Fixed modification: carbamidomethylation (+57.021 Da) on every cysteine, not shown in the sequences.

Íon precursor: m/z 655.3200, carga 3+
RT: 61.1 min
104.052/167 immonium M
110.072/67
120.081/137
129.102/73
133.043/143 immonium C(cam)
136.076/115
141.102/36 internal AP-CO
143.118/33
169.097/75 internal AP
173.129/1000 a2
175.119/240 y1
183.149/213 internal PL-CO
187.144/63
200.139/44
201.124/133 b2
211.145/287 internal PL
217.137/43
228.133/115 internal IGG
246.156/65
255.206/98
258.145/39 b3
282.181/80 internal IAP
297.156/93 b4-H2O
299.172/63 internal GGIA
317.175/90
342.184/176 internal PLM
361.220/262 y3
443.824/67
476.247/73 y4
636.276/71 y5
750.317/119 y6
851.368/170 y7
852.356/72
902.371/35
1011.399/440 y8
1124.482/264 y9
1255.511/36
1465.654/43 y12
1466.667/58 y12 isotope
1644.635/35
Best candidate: SIGGIAPLMICTNCDSVR, almost certain, 99%
Modified residues: only the fixed ones
Error: +2.9 ppm
Matched intensity: 80%
Backbone bonds with an ion: 11 of 17
Residues whose order the peaks leave open: S1-I2, G4-A6, P7-M9, S16-V17

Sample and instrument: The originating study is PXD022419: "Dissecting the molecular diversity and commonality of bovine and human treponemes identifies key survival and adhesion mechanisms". The sample: material: cell pellet. Digestion protease: trypsin. Instrument = Q Exactive.